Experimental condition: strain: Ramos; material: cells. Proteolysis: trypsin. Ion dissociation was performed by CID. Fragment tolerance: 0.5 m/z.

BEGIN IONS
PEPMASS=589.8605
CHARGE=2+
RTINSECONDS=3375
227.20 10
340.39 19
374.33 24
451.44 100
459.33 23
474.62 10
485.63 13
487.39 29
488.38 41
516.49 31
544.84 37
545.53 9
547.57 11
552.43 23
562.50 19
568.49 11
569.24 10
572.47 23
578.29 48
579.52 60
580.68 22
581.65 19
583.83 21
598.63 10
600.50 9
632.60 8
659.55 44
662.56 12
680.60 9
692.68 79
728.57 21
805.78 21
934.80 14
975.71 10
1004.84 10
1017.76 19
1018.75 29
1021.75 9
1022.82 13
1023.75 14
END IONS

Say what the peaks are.
m/z 227.20: b2-H2O
m/z 374.33: b3
m/z 451.44: y1
m/z 487.39: b4
m/z 516.49: y6++
m/z 562.50: y2-NH3
m/z 572.47: a5
m/z 579.52: y2
m/z 580.68: y2 isotope
m/z 600.50: b5
m/z 692.68: y3
m/z 728.57: b6
m/z 805.78: y4
m/z 934.80: y5

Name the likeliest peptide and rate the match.
FPEILQK(tmtpro)
Confidence: very strong